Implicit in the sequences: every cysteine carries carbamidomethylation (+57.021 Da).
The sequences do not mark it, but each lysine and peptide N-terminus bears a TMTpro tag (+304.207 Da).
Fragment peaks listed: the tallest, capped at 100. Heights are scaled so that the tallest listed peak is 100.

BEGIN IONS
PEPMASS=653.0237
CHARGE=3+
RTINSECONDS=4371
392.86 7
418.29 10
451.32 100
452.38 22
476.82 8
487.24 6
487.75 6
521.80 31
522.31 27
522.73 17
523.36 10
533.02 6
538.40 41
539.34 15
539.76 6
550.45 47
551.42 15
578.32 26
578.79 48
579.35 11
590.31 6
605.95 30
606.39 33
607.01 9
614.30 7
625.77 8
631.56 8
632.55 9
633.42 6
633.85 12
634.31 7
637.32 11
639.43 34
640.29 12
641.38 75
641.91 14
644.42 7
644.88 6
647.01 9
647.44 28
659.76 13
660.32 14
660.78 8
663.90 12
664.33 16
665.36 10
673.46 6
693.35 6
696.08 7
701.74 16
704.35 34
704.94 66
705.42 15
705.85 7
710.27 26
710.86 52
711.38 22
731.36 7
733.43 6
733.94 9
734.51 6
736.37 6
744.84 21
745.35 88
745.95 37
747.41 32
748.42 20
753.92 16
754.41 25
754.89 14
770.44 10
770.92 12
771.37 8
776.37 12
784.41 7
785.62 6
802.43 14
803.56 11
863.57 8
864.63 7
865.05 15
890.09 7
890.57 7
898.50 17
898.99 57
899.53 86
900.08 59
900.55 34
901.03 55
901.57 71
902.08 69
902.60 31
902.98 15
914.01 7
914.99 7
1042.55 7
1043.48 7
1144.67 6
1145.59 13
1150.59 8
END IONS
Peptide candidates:
- EMVSQYLYTSK, 0.90
Molecular formula: C76[13C]14H143N15[15N]4O26S
Error: -1.6 ppm
Protein match: Protein diaphanous homolog 1 (DIAPH1, O60610)
Taxon: Homo sapiens
Peak labels:
451.32 y1
710.86 b9 2+
578.79 b7 2+
538.40 y2
639.43 y3
521.80 b6 2+
452.38 y1 iso1
664.33 b3
539.34 y2 iso1
802.43 y4
640.29 y3 iso1
1042.55 b6
784.41 y4-H2O
733.43 b4-H2O
539.76 y6 2+

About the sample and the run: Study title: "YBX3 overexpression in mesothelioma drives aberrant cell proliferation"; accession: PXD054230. Organism of origin: Homo sapiens. Digestion of the proteins employed trypsin. The fragmentation method was CID, and the measurements were made on Orbitrap Fusion Lumos. Expect fragment mass errors of up to 0.5 m/z.